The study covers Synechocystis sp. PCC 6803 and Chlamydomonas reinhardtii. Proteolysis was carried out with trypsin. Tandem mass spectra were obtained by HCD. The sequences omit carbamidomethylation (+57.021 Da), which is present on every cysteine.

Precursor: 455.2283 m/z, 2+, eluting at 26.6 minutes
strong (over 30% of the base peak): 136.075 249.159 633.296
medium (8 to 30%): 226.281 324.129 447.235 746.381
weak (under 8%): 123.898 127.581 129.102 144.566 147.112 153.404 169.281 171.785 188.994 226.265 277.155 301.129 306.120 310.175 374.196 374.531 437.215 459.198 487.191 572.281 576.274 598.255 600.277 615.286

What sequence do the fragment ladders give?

Precursor at m/z 455.2283 and 2+, hence neutral mass 908.442 Da.

Take water plus a proton (19.018) as the start and read the y series from the C-terminus:
y1 147.112: +128.094 = K
y2 310.175: +163.063 = Y
y3 447.235: +137.060 = H
y4 576.274: +129.039 = E
y5 633.296: +57.022 = G
y6 746.381: +113.085 = L/I
What remains between the final y ion and the whole peptide (MH+)? 163.07 = Y

b ions in order from the N-terminus, measured from a proton (1.007):
b2 277.155: +276.148 = a gap (could be L/I + Y, in either order)
b? 600.277: +323.122 = a gap (could be H + W, in either order)
What is left from the last b ion to MH+ less water: 291.16 = a gap (could be K + Y, in either order)

Result: YLGEHYK, 908.439 Da (calculated). The ladders do not distinguish L from I.

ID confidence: 99%
Ion assignments: y1-H2O at 129.102 | Imm-Y at 136.075 | y1 at 147.112 | a2 at 249.159 | b2 at 277.155 | internal HY at 301.129 | internal GEH-H2O at 306.120 | y2 at 310.175 | internal GEH at 324.129 | internal LGEH at 437.215 | y3 at 447.235 | internal GEHY at 487.191 | a5 at 572.281 | y4 at 576.274 | b5 at 600.277 | y5-H2O at 615.286 | y5 at 633.296 | y6 at 746.381